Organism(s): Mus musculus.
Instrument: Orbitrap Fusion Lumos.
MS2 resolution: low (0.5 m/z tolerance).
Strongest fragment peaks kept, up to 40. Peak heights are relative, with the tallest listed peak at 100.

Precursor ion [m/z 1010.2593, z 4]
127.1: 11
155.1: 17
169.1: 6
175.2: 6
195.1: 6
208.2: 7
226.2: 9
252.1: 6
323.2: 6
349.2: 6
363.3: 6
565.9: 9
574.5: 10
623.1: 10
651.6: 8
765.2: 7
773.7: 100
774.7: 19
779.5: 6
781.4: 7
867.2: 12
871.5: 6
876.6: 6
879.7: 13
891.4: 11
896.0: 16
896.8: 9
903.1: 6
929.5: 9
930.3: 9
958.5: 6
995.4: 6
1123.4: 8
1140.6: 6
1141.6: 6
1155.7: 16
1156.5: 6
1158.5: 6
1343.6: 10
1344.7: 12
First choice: unidentified